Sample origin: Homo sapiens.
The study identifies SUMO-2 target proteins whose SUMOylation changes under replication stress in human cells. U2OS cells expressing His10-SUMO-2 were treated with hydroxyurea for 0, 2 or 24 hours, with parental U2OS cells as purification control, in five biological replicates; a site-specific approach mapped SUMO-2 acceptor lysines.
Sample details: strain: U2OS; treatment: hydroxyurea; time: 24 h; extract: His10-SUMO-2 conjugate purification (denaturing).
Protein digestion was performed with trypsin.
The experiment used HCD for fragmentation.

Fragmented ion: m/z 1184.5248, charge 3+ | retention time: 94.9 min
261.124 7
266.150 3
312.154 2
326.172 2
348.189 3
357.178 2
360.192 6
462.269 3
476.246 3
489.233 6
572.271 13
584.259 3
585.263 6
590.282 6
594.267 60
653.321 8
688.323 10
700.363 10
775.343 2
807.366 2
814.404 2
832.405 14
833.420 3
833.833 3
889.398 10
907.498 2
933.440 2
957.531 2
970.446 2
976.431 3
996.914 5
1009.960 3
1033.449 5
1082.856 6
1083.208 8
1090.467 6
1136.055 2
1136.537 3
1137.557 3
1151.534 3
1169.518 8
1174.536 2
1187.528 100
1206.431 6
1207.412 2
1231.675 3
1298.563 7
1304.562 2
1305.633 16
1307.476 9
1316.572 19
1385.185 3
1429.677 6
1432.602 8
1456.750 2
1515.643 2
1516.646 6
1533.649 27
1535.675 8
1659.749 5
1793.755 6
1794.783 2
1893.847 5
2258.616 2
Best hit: LIPLDEEC[+57.0215]SMDETPYVETLEPGGSGGSPDGAGGSK
How sure: probable, 90%
Other contenders: none found
Molecular formula: C148H231N37O60S2
Theoretical neutral mass: 3550.5603 Da
Error: -2.2 ppm
Share of listed intensity explained: 66%
Bond coverage: 16 of 34
From protein: Serine/threonine-protein phosphatase 1 regulatory subunit 10 (PPP1R10, Q96QC0)
Residues: 519-553
Protein's organism: Homo sapiens
Peak identities: 261.124 -> PY internal, 326.172 -> PLD internal, 348.189 -> y(4), 360.192 -> PYV internal, 476.246 -> y(6), 489.233 -> PYVE internal, 584.259 -> PLDEE internal, 585.263 -> y(15)-18^2, 590.282 -> PYVET internal, 594.267 -> y(15)^2, 688.323 -> y(8), 775.343 -> y(9), 889.398 -> y(11), 970.446 -> b(8), 976.431 -> y(12), 1009.960 -> y(22)^2, 1033.449 -> y(13), 1090.467 -> y(14), 1169.518 -> y(15)-18, 1187.528 -> y(15), 1298.563 -> y(16)-18, 1316.572 -> y(16), 1429.677 -> y(17), 1432.602 -> b(12), 1515.643 -> b(13)-18, 1533.649 -> b(13), 1659.749 -> y(19), 1793.755 -> b(15)